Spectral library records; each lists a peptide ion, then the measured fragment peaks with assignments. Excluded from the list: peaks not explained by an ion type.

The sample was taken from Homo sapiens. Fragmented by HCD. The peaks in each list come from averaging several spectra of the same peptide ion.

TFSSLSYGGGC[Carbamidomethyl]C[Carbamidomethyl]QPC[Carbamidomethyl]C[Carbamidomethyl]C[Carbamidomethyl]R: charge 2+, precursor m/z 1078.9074
1621.545/31 [y13];1604.531/4 [y13-NH3];1534.512/25 [y12]
1371.450/66 [y11];1314.429/21 [y10];1257.407/14 [y9]
1200.384/8 [y8];1040.355/13 [y7];880.323/11 [y6]
863.303/5 [y6-NH3];752.265/100 [y5];735.237/13 [y5-NH3]
655.210/7 [y4];605.295/4 [b6-H2O];536.272/3 [b5]
518.262/6 [b5-H2O];508.279/4 [a5];495.181/12 [y3]
478.155/4 [y3-NH3];423.188/4 [b4];405.177/17 [b4-H2O]
375.188/3 [SSLS internal];335.150/14 [y2];318.145/12 [b3-H2O]
289.097/5 [C[Carbamidomethyl]Q internal];288.155/5 [SSL internal];270.145/11 [SSL-H2O internal]
258.091/4 [PC[Carbamidomethyl] internal];249.123/34 [b2];235.108/5 [FS internal]
221.128/38 [a2];201.123/6 [SL internal];175.119/12 [y1]
175.071/4 [SS internal];173.128/5 [SL-CO internal];133.043/9 [immonium C(cam)]
120.081/7 [immonium F]
Assignment confidence: 0.99

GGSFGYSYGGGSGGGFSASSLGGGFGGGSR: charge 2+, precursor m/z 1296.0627
1935.858/13 [y23];1772.792/58 [y22];1715.772/19 [y21]
1658.749/16 [y20];1601.728/13 [y19];1514.694/32 [y18]
1457.676/13 [y17];1400.656/13 [y16];1343.633/8 [y15]
1196.563/47 [y14];1109.532/30 [y13];1038.495/57 [y12]
951.464/42 [y11];915.369/5 [b10-H2O];864.432/32 [y10]
751.347/100 [y9];694.326/30 [y8];638.257/7 [b7-H2O]
637.305/17 [y7];580.284/9 [y6];551.225/7 [b6-H2O]
433.216/36 [y5];406.172/5 [b5];388.161/4 [b5-H2O]
376.194/11 [y4];331.140/3 [b4-H2O];319.172/4 [y3]
308.124/3 [GYS internal];175.119/11 [y1];136.075/24 [immonium Y]
120.081/24 [immonium F]
Assignment confidence: 0.99

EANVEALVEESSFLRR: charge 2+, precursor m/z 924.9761
1674.832/8 [b15];1435.756/5 [y12];1418.729/13 [y12-NH3]
1306.711/6 [y11];1289.686/13 [y11-NH3];1235.676/6 [y10]
1218.649/13 [y10-NH3];1122.589/9 [y9];1105.565/18 [y9-NH3]
1023.523/10 [y8];1006.497/23 [y8-NH3];916.472/100 [p-NH3++]
915.972/80 [p-H2O++];894.479/12 [y7];877.455/9 [y7-NH3]
860.455/22 [y15++];826.432/3 [b8];824.937/8 [y14++]
816.426/4 [y14-NH3++];767.916/6 [y13++];765.437/13 [y6]
748.411/7 [y6-NH3];727.363/7 [b7];718.382/5 [y12++]
710.338/5 [b7-NH3];653.860/30 [y11++];618.341/4 [y10++]
614.279/12 [b6];597.254/8 [b6-NH3];596.268/7 [b6-H2O]
561.800/3 [y9++];543.241/8 [b5];525.231/7 [b5-H2O]
414.199/17 [b4];397.172/3 [b4-NH3];396.188/9 [b4-H2O]
386.204/12 [a4];343.161/4 [NVE internal];315.130/35 [b3]
300.156/3 [VEA internal];297.120/22 [b3-H2O];285.156/3 [ANV internal]
229.118/3 [VE internal];214.119/5 [NV internal];201.124/4 [VE-CO internal]
201.087/8 [b2];186.124/7 [NV-CO internal];186.087/3 [AN internal]
183.076/7 [b2-H2O];175.119/41 [y1];173.092/4 [a2]
112.087/5 [immonium R-NH3];102.055/3 [a1]
Assignment confidence: 0.99